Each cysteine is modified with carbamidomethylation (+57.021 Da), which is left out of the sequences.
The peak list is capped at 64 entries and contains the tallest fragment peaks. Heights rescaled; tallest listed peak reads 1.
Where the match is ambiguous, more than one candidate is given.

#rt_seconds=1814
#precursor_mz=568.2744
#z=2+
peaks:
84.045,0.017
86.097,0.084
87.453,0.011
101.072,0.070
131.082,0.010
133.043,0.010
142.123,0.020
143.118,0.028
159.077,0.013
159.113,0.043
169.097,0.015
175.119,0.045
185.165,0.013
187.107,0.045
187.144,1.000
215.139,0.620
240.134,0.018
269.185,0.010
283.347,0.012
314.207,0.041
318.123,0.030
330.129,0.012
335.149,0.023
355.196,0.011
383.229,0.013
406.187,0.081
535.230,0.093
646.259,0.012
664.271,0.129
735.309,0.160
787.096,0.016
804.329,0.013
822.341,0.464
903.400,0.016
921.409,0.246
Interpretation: TLVSAEEACR
How sure: high, 99%
Formula: C45H78N14O18S | Intensity explained: 94% | Cleavages seen: 8 of 9 | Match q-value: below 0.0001 | Neutral mass: 1134.534 Da | Residues the ladder does not order: T1-L2
Peak identities: [(84.045, "immonium E-H2O"), (86.097, "immonium L/I"), (131.082, "internal SA-CO"), (133.043, "immonium C(cam)"), (159.077, "internal SA"), (159.113, "internal VS-CO"), (169.097, "internal VS-H2O"), (175.119, "y1"), (187.107, "internal VS"), (187.144, "a2"), (215.139, "b2"), (314.207, "b3"), (318.123, "y2-NH3"), (330.129, "internal AEE"), (335.149, "y2"), (383.229, "b4-H2O"), (406.187, "y3"), (535.230, "y4"), (646.259, "y5-H2O"), (664.271, "y5"), (735.309, "y6"), (804.329, "y7-H2O"), (822.341, "y7"), (903.400, "y8-H2O"), (921.409, "y8")]

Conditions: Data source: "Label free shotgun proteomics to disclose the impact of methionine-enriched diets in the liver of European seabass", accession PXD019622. Species sampled: Dicentrarchus labrax. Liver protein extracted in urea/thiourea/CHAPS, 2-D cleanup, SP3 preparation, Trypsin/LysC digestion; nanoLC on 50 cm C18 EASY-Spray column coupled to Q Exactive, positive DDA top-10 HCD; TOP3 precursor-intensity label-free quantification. Enzyme: trypsin. Mass spectrometer used: Q Exactive.